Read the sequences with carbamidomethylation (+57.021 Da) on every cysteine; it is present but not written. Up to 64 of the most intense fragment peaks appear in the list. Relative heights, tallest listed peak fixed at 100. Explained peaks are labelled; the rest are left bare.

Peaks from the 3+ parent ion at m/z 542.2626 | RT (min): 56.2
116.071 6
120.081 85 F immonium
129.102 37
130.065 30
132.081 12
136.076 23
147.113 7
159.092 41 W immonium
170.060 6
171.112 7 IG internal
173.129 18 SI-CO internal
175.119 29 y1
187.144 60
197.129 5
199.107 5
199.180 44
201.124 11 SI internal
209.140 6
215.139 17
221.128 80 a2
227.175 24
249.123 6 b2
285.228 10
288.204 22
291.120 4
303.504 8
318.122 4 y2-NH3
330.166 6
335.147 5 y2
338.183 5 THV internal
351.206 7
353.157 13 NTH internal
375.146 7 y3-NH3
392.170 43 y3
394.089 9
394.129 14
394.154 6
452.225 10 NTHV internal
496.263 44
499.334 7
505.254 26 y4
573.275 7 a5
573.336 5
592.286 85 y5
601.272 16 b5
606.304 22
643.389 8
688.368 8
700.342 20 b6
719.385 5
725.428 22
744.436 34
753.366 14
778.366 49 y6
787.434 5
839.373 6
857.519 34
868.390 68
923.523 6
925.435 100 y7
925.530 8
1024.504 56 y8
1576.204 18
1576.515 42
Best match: TFNTHVFWSIGCR 99%
Modifications: only the fixed ones
Formula: C74H105N21O19S
Monoisotopic mass: 1623.7616 Da
Precursor error: +2.7 ppm
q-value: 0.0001
Protein match: LLGL domain-containing protein (A0A5K4FD99)
Protein's organism: Schistosoma mansoni

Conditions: The sample was sourced from Schistosoma mansoni. Sample details: material: esophageal fragment; time: adult, 45 days after mouse infection. The sample was digested using trypsin.